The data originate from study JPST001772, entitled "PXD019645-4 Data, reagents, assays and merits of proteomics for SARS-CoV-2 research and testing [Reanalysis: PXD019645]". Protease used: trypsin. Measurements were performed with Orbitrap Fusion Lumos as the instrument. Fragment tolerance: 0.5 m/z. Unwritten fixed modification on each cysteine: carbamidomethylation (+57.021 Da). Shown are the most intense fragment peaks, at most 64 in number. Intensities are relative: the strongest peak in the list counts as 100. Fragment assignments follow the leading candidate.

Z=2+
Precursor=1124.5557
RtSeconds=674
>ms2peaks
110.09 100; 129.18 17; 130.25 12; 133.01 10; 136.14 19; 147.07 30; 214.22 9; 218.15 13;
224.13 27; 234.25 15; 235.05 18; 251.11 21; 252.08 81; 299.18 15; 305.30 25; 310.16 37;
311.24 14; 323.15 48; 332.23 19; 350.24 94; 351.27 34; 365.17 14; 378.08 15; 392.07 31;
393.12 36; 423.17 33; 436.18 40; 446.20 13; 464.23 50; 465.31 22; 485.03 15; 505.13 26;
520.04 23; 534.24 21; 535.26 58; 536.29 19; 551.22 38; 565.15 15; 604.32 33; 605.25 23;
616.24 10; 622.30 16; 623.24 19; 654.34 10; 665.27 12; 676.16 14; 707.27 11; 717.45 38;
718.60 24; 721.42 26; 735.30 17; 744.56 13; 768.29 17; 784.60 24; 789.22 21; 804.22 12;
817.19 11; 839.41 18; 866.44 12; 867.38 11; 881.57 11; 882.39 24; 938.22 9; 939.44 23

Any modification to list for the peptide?
No, there is none to report.

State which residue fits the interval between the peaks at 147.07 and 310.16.
Measured gap 163.09 versus residue mass 163.06: a match to tyrosine (Y).

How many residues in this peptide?
Peptide length = 20 residues.

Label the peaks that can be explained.
147.07 (y(1) +K), 310.16 (y(2) +Y), 423.17 (y(3) +L), 551.22 (y(4) +Q), 721.42 (y(6) +GL), 881.57 (y(7) +C), 350.24 (b(3) +VIH), 464.23 (b(4) +N), 535.26 (b(5) +A), 622.30 (b(6) +S), 735.30 (b(7) +I), 866.44 (b(8) +M), 534.24 (y(4)-NH3), 332.23 (b(3)-H2O), 446.20 (b(4)-H2O), 717.45 (b(7)-H2O), 604.32 (b(6)-H2O or b(12)(2+)), 110.09 (Imm-H), 136.14 (Imm-Y), 465.31 (b(4) iso1), 536.29 (b(5) iso1)

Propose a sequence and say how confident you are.
VIHNASIMNAVGCCGLQLYK
Posterior probability: 99%

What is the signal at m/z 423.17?
m/z 423.17 represents y(3), namely the last 3 residues (LYK), charge 1+.

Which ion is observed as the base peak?
Peak at m/z 110.09, assigned Imm-H: the immonium ion of histidine.

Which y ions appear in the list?
y1, y2, y3, y4, y6 and y7.

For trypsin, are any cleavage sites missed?
None.